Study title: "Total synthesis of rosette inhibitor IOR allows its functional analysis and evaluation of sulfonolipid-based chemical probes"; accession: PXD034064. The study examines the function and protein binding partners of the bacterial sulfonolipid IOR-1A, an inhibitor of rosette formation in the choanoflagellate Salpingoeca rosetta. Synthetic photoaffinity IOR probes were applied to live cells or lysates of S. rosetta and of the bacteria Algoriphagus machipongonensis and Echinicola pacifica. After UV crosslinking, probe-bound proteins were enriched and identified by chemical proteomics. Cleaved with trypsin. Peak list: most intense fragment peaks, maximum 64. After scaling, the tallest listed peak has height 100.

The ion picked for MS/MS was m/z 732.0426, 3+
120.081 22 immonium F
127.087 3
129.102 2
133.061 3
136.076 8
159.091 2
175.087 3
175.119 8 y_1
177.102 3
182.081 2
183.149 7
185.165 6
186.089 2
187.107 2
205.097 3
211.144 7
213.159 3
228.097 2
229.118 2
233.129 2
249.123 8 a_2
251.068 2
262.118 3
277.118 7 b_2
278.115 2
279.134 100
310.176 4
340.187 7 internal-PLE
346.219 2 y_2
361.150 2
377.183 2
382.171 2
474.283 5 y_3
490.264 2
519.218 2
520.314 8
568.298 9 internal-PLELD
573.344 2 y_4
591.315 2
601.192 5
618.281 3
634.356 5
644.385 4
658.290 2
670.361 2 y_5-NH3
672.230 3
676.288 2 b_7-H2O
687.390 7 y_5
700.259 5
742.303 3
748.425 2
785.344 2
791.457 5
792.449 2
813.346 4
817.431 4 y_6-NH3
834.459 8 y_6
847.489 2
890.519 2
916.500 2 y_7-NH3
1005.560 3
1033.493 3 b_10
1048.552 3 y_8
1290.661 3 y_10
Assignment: FESTTGAPLELDVFNVQK[Carbamyl]R, 0.90
Mods: carbamylation on K18
Precursor mass error: -0.3 ppm
Matched intensity: 30%
Bonds covered: 10 of 18
Protein: Alanine--tRNA ligase (PTSG_10699, F2UQ47)
Location: 554-572
Precursor neutral mass: 2193.106 Da